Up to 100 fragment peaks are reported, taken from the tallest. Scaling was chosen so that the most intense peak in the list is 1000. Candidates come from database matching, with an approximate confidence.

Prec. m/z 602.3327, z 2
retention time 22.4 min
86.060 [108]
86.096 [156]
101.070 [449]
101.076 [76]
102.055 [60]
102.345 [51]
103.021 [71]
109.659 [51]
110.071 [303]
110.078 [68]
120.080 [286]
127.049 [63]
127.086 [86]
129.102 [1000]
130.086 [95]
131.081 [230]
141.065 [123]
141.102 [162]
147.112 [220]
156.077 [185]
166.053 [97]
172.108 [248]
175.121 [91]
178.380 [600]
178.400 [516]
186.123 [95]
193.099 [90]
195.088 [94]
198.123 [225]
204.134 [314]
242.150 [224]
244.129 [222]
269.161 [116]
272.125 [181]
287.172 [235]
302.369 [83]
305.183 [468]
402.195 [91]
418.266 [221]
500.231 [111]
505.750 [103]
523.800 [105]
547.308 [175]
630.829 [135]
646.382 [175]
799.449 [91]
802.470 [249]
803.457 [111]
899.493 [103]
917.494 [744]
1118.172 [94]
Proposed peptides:
1) [Carbamidomethyl]-TKDGVVEITGK [0.70]
2) TK[Carbamidomethyl]DGVVEITGK [0.05]
Observed mass: 1202.651 Da
Peak annotations under the best match: imm. L/I at 86.10, imm. E at 102.06, y1-H2O at 129.10, y1-NH3 at 130.09, a1 at 131.08, y1 at 147.11, y2-H2O at 186.12, y2 at 204.13, b2-H2O at 269.16, internal-DGV at 272.13, b2 at 287.17, y3 at 305.18, b3 at 402.20, y4 at 418.27, y5 at 547.31, y6 at 646.38, y8 at 802.47, b8 at 899.49, y9 at 917.49

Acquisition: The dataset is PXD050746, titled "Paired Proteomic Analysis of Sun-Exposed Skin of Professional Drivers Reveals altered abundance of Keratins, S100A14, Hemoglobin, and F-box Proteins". Organism: Homo sapiens. The sample: material: facial skin (microdermabrasion sample). The protease here was trypsin. Setup: Orbitrap Fusion Lumos, HCD.